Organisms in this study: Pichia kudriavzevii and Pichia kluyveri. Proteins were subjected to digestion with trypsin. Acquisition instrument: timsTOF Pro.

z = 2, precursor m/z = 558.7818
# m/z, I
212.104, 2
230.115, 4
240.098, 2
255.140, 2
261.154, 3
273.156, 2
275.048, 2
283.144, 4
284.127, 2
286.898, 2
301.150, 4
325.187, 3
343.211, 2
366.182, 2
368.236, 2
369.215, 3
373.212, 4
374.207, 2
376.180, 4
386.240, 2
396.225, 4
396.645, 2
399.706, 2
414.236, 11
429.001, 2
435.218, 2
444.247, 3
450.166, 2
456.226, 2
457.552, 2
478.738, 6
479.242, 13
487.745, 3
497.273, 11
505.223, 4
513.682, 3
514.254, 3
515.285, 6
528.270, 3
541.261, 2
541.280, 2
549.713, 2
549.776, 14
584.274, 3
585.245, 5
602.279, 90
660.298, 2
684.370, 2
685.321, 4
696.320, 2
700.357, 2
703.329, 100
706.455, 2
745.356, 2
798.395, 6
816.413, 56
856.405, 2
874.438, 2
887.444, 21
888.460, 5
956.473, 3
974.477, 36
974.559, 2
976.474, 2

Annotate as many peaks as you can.
212.104 (b(3)-H2O); 230.115 (b(3)); 261.154 (y(2)); 273.156 (a(4)); 283.144 (b(4)-H2O); 301.150 (b(4)); 376.180 (y(3)); 386.240 (a(5)); 396.225 (b(5)-H2O); 399.706 (y(7)-H2O²⁺); 414.236 (b(5)); 435.218 (y(8)-H2O²⁺); 478.738 (y(9)-H2O²⁺); 487.745 (y(9)²⁺); 497.273 (b(6)-H2O); 505.223 (y(4)); 514.254 (y(10)-H2O²⁺); 515.285 (b(6)); 549.776 (prec-H2O²⁺); 584.274 (y(5)-H2O); 585.245 (y(5)-NH3); 602.279 (y(5)); 685.321 (y(6)-H2O); 703.329 (y(6)); 798.395 (y(7)-H2O); 816.413 (y(7)); 856.405 (b(9)); 887.444 (y(8)); 956.473 (y(9)-H2O); 974.477 (y(9))

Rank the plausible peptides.
AASALTPEDNK [99%]

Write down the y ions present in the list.
y2, y3, y4, y5, y6, y7, y8 and y9.

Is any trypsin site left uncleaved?
Zero missed sites.